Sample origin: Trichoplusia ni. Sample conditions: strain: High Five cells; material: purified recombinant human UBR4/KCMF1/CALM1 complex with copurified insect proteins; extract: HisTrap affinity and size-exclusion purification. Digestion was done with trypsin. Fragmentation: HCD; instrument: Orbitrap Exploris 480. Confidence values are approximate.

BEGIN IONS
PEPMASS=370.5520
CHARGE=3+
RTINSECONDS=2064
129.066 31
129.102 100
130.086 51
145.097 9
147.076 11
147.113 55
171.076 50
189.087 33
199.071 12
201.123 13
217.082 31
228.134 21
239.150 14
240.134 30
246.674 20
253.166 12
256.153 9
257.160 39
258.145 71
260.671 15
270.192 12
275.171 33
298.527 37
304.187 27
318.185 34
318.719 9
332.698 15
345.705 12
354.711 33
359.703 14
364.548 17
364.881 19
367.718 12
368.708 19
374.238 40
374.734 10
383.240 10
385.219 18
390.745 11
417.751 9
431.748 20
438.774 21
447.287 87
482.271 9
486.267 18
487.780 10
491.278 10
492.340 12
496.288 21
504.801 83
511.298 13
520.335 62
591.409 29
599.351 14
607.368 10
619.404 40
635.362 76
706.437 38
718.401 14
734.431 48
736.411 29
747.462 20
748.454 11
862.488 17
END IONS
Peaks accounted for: 147.113: y1 +K; 275.171: y2 +Q; 374.238: y3 +V; 511.298: y4 +H; 256.153: y4^2+; 390.745: y6^2+ +RI; 447.287: y7^2+ +L; 298.527: y7^3+; 504.801: y8^2+ +D; 217.082: b2 +TD; 486.267: b4 +LR; 599.351: b5 +I; 736.411: b6 +H; 368.708: b6^2+; 482.271: b8^2+ +VQ; 129.102: y1-18; 130.086: y1-17; 257.160: y2-18; 258.145: y2-17; 438.774: y7-17^2+; 496.288: y8-17^2+; 199.071: b2-18; 718.401: b6-18; 359.703: b6-18^2+; 189.087: a2; 364.548: prec-18^3+; 228.134: internal-VQ; 270.192: internal-LR; 385.219: internal-DLR; 520.335: internal-LRIH; 364.881: prec-18^3+ iso1
Best match: TDLRIHVQK
Match confidence: very strong
Modified residues: none; Calculated monoisotopic mass: 1108.6353 Da; Mass error: -1.0 ppm; Matched intensity: 59%; Bond coverage: 8 of 8; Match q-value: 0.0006; Source protein: Transcriptional repressor CTCFL-like (LOC113503682, A0A7E5WLA4); Location: 367-375; Protein's organism: Trichoplusia ni; Measured neutral mass: 1108.634 Da